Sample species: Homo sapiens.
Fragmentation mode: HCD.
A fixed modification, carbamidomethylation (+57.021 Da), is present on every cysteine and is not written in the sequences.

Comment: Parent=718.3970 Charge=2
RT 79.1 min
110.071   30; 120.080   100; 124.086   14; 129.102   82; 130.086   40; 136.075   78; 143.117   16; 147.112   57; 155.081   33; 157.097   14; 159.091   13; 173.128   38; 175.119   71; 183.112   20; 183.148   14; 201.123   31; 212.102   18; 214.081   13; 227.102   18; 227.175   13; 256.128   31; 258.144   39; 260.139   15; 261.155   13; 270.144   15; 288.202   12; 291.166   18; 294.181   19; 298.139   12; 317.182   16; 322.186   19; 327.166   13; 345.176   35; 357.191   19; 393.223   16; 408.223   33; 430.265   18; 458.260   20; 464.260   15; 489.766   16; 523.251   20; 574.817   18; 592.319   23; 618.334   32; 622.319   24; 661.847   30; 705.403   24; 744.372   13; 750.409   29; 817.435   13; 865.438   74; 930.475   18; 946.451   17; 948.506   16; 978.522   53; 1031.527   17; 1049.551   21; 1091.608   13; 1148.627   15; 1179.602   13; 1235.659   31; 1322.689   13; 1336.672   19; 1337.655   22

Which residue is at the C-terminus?
K, lysine.

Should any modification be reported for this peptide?
No modification to report.

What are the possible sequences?
LSSGLIDKVDNFK - 99%

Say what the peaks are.
120.080	immonium F
129.102	y1-18
130.086	y1-17
147.112	y1
173.128	a2
183.112	b2-18
201.123	b2
227.175	int LI
258.144	int SGL
270.144	b3-18
294.181	y2
317.182	a4
327.166	b4-18
345.176	b4
408.223	y3
430.265	a5
458.260	b5
489.766	y8(2+)
523.251	y4
574.817	y10(2+)
618.334	y11(2+)
622.319	y5
661.847	y12(2+)
750.409	y6
865.438	y7
978.522	y8
1091.608	y9
1148.627	y10
1235.659	y11
1322.689	y12

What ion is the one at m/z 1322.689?
Ion y12 is the peak at m/z 1322.689: the last 12 residues (SSGLIDKVDNFK), charge 1+.

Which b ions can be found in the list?
b2, b4 and b5.